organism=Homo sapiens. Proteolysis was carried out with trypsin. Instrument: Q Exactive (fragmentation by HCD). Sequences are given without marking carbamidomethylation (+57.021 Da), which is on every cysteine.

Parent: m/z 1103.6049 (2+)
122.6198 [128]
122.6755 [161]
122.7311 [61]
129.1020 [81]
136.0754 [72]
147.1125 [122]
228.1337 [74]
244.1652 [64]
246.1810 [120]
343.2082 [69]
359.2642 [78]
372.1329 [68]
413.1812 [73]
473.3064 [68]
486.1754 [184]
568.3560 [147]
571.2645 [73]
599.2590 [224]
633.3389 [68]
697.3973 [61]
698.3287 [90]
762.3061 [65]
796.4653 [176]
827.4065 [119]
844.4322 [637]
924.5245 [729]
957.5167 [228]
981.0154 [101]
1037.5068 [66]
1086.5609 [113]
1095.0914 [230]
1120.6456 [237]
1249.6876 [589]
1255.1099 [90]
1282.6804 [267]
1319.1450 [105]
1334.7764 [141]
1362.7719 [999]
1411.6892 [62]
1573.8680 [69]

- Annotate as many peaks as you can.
  147.11 is y1 | 246.18 is y2 | 359.26 is y3 | 473.31 is y4 | 633.34 is y5 | 844.43 is y7 | 957.52 is y8 | 1086.56 is y9 | 1282.68 is y11 | 228.13 is b2 | 568.36 is b5 | 697.40 is b6 | 796.47 is b7 | 924.52 is b8 | 1120.65 is b10 | 1249.69 is b11 | 1362.77 is b12 | 1573.87 is b14 | 981.02 is b17(2+) | 129.10 is y1-18 | 827.41 is y7-17 | 1334.78 is a12 | 1095.09 is parent-17(2+) | 372.13 is int. PNC | 486.18 is int. PNCN | 599.26 is int. PNCNL | 698.33 is int. PNCNLV

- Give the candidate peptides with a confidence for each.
  LNALREVQPVELPNCNLVK
Posterior probability: 0.99
Not ruled out: none in contention

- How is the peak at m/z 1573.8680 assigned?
  What appears at m/z 1573.8680 is b14, namely the first 14 residues (LNALREVQPVELPN), charge 1+.